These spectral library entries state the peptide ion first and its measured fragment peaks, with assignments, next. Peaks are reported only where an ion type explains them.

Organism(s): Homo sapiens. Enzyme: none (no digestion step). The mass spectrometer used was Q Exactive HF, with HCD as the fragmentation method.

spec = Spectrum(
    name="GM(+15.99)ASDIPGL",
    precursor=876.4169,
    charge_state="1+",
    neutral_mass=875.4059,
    masses=[286.177, 527.249, 205.065, 478.162, 591.247, 563.252, 460.151, 70.066, 573.236, 276.102, 155.082, 399.262, 86.097, 219.081, 363.136, 421.140, 345.123, 274.104, 212.104, 387.189],
    heights=[10000, 5483, 4033, 3416, 3118, 3088, 2651, 2520, 2424, 2361, 1542, 1252, 1221, 1168, 968, 803, 781, 678, 450, 425],
    annotation=["y3", "b6-CH4SO", "b2", "b5", "b6", "a6", "b5-H2O", "imm. P", "b6-H2O", "b3", "int(PG)", "y4", "imm. L/I", "int(M(+15.99)A)", "b4", "int(M(+15.99)ASD)", "b4-H2O", "int(ASD)", "b3-CH4SO", "int(ASDI)"]
)
ID confidence: very high

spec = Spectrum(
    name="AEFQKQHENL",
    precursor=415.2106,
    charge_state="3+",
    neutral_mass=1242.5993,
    masses=[86.097, 173.093, 120.081, 201.088, 102.056, 132.103, 276.135, 110.072, 101.072, 522.272, 229.119, 556.763, 768.403, 512.245, 499.735, 87.056, 435.217, 246.146, 523.267, 751.377],
    heights=[10000, 7749, 5815, 4397, 3862, 3005, 1716, 1572, 1364, 979, 873, 856, 809, 794, 591, 511, 508, 471, 414, 379],
    annotation=["imm. L/I", "a2", "imm. F", "b2", "imm. E", "y1", "int(FQ)", "imm. H", "imm. Q", "y8^2", "y2-NH3", "b9^2", "y6", "y4", "b8^2", "imm. N", "b7^2", "y2", "int(KQHE)", "y6-NH3"]
)
ID confidence: very high